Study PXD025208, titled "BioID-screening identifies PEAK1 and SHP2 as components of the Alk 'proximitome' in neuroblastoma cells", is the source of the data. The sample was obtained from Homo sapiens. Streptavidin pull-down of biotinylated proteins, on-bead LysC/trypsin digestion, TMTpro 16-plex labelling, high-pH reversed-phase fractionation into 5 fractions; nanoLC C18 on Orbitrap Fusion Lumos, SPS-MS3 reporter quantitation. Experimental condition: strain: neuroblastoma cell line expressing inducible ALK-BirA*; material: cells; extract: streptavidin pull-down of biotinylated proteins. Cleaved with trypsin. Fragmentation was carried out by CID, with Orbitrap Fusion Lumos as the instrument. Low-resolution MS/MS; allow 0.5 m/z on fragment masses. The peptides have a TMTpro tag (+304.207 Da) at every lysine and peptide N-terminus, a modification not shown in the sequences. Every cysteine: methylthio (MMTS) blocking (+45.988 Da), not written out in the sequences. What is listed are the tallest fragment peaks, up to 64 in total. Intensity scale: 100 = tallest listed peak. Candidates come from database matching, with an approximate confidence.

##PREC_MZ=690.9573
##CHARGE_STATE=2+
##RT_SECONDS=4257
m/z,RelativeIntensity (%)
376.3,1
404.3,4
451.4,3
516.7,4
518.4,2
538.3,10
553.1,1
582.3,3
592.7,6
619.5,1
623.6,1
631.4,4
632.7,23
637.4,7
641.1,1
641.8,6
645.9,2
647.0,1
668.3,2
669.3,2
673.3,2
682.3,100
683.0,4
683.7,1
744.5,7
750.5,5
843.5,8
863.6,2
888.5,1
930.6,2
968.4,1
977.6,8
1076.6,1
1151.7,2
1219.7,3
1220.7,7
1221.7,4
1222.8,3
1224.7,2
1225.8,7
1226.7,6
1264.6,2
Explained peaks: parent-H2O²⁺ = 682.3, y2 = 538.3, y6 = 977.6, b5 = 843.5, b4 = 744.5, y3 = 637.4, y4 = 750.5, b1 = 404.3, b3 = 631.4, y1 = 451.4, b2 = 518.4, b6 = 930.6, y5 = 863.6, a1 = 376.3
Suggested sequence: VNLLVSK, secure, 99%
Elemental formula: C51[13C]14H115N11[15N]4O16 | Calculated monoisotopic mass: 1379.8997 Da | Share of listed intensity explained: 63% | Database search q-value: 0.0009 | Protein: Dystonin (DST, Q03001) | Protein positions: 7145-7151 | Protein's organism: Homo sapiens